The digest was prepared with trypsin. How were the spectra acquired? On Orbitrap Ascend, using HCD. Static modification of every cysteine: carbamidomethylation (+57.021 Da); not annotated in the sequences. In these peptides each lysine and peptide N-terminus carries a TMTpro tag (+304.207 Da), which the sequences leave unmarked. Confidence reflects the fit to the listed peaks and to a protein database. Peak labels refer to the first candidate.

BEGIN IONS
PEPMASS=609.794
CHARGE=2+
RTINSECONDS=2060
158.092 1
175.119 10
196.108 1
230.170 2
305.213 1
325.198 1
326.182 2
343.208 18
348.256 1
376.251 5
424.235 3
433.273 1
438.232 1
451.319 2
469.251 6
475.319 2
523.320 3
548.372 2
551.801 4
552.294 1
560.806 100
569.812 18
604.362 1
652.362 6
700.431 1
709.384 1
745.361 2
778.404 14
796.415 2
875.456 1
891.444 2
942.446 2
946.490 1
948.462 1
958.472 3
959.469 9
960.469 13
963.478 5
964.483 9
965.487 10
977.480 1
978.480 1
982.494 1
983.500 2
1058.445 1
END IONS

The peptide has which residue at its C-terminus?
It is arginine (R).

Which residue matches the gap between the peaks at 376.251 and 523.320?
The separation is 147.069, consistent with phenylalanine (F) at residue mass 147.068.

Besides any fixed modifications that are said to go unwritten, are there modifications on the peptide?
Yes. On the peptide: phosphorylation on S5.

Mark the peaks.
* 175.119 = y1
* 343.208 = y3
* 376.251 = b1
* 523.320 = b2
* 652.362 = b3
* 709.384 = b4
* 158.092 = y1-NH3
* 325.198 = y3-H2O
* 326.182 = y3-NH3
* 469.251 = y5-H3PO4
* 745.361 = y7-H3PO4
* 778.404 = b5-H3PO4
* 875.456 = b6-H3PO4
* 946.490 = b7-H3PO4
* 348.256 = a1
* 560.806 = parent-H3PO4²⁺
* 305.213 = intact tag

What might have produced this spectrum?
AFEGS[Phospho]PAR
Certainty: very high, 99%
Also possible: none in contention

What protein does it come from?
Chromodomain-helicase-DNA-binding protein 6 (CHD6, Q8TD26), residues 1251 to 1258.